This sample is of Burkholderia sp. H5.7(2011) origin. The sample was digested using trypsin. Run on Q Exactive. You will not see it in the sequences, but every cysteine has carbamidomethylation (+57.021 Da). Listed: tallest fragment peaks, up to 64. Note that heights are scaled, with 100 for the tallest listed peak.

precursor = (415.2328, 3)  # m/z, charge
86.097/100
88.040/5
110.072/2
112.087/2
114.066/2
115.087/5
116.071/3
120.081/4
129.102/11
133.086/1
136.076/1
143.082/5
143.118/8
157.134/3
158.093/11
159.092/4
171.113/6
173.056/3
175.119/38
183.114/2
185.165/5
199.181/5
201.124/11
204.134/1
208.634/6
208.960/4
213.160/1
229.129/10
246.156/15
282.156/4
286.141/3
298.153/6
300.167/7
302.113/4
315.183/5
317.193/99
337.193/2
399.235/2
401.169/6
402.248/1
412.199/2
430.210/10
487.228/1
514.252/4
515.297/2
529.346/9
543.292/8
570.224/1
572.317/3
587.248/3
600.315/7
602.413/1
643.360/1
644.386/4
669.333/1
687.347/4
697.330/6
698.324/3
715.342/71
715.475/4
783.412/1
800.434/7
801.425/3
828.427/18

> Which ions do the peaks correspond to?
86.097: immonium L/I
88.040: immonium D
112.087: immonium R-NH3
115.087: internal AA-CO
143.082: internal AA
143.118: internal LG-CO
158.093: b2++
159.092: immonium W
171.113: internal LG
173.056: internal GD
175.119: y1
185.165: internal IV-CO
208.634: y4++
213.160: internal IV
229.129: y2-NH3
246.156: y2
286.141: internal DLG
298.153: b2-NH3
300.167: y3-NH3
302.113: internal WD
315.183: b2
317.193: y3
399.235: y4-NH3
401.169: internal DLGD
412.199: b3-H2O
430.210: b3
515.297: a4
529.346: y5
543.292: b4
572.317: a5
600.315: b5
687.347: a6
697.330: b6-H2O
715.342: b6
800.434: a7
828.427: b7

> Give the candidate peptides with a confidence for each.
KWDLGDIVAAR - confident, 99%

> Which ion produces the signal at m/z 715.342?
Ion b6 is the peak at m/z 715.342: the first 6 residues (KWDLGD), charge 1+.

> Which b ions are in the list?
b2, b3, b4, b5, b6 and b7.

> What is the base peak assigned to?
Ion: immonium L/I. m/z: 86.097. Corresponds to the immonium ion of leucine or isoleucine.

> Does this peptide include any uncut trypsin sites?
1, namely after K1.